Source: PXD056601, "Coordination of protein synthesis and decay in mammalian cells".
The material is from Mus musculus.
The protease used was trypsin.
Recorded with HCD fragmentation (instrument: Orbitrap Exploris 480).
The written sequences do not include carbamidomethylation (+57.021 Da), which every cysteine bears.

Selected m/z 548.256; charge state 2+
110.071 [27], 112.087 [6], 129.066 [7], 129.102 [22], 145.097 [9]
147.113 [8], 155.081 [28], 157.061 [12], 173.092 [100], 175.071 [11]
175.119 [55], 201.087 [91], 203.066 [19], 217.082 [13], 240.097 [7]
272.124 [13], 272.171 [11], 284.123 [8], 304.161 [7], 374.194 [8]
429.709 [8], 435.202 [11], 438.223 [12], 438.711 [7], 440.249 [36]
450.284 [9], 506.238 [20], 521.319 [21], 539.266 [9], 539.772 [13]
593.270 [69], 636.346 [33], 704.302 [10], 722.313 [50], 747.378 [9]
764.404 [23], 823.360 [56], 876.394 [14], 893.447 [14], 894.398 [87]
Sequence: SDEQDAFKR - 99%
Elemental formula: C45H70N14O18 | Monoisotopic mass: 1094.4993 Da | Intensity explained: 23% | Bonds covered: 6 of 8 | Organism: Mus musculus | Measured neutral mass: 1094.497 Da
Labelled peaks: 175.12 y1+ | 636.35 y5+ | 764.40 y6+ | 521.32 y4+ | 203.07 b2+ | 893.45 y7+ | 438.22 y7-H2O++ | 175.07 a2+ | 747.38 y6-NH3+ | 450.28 y3+ | 374.19 y6-NH3++ | 438.71 y7-NH3++ | 112.09 immonium R-NH3